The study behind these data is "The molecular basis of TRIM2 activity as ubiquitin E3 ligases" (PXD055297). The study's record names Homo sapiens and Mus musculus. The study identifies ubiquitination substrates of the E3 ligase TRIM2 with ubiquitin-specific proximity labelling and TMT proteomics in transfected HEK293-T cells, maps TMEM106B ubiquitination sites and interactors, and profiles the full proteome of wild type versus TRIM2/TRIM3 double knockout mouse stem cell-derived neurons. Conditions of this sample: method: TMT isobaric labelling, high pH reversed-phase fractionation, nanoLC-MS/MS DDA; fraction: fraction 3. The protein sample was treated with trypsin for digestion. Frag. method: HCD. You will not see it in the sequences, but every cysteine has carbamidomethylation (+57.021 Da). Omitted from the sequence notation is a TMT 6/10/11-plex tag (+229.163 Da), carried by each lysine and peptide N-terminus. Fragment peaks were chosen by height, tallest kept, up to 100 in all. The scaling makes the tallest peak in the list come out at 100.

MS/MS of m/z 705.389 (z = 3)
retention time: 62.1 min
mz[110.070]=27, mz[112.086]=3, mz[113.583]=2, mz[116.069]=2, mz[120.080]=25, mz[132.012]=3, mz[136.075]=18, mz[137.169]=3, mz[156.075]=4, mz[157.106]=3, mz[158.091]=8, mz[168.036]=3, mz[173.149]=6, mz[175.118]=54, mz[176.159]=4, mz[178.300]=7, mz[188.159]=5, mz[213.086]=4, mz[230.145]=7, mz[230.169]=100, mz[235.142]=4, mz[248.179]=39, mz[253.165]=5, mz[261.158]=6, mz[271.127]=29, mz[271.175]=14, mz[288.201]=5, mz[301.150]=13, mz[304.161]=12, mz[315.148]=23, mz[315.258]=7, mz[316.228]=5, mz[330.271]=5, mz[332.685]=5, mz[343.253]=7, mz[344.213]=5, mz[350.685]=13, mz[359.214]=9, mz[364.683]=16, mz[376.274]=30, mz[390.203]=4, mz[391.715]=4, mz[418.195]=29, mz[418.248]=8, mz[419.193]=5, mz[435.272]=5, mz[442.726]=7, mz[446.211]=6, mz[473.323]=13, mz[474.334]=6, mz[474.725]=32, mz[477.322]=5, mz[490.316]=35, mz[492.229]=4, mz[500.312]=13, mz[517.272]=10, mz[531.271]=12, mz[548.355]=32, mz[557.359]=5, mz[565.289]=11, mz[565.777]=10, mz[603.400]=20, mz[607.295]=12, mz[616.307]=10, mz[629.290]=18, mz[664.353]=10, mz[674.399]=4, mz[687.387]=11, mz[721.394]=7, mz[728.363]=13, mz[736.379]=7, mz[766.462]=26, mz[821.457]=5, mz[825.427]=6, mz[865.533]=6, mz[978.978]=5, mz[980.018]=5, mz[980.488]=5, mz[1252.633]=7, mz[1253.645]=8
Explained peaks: y1 +K = 376.274, y2 +N = 490.316, y3 +L = 603.400, y4 +Y = 766.462, y5 +V = 865.533, b2 +M[Oxidation]D = 492.229, b3 +H = 629.290, b3++ = 315.148, b4 +V = 728.363, b4++ = 364.683, b5++ +Y = 446.211, b6++ +G = 474.725, b7++ +L = 531.271, b3-CH4SO = 565.289, b8-H2O++ = 565.777, b9-H2O++ = 616.307, imm H = 110.070, imm Y = 136.075, tag ion = 230.169
Ranking:
#1 M[Oxidation]DHVYGLSTVYLNK: fairly high
PTMs: oxidation on M1
Chemical formula: C90[13C]8H154N20[15N]2O27S
Monoisotopic mass: 2113.1284 Da
Matched intensity: 43%
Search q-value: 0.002
Order not fixed by the main ion series: M1-D2, S8-T9